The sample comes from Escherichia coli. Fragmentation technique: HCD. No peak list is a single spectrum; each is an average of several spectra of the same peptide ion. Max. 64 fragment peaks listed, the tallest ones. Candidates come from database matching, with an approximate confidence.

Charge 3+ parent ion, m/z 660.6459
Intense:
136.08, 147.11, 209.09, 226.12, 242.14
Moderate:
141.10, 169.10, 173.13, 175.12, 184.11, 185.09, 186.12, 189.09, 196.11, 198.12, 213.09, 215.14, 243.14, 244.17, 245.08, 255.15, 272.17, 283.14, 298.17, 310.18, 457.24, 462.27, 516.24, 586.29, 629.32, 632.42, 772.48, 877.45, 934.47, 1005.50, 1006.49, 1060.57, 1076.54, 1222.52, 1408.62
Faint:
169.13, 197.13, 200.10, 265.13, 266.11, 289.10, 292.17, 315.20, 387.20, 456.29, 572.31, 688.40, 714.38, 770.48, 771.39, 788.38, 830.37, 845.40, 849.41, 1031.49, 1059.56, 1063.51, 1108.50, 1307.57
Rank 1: NKSEITDEE(cam)YKEFYK - 0.25; else NKSEITDE(cam)EYKEFYK - 0.25; else NKSEITDEEYK(cam)EFYK - 0.20; else NKSEITD(cam)EEYKEFYK - 0.10
These differ only in where the modification sits.
Species: Escherichia coli
Annotated peaks, assuming the first: [(136.08, "imm(Y)"), (147.11, "y(1)+"), (226.12, "b(2)-NH3+"), (243.14, "b(2)+"), (292.17, "y(2)-H2O+"), (310.18, "y(2)+"), (457.24, "y(3)+"), (572.31, "b(5)+"), (586.29, "y(4)+"), (714.38, "y(5)+"), (788.38, "b(7)+"), (877.45, "y(6)+"), (1063.51, "y(7)+"), (1307.57, "y(9)+"), (1408.62, "y(10)+")]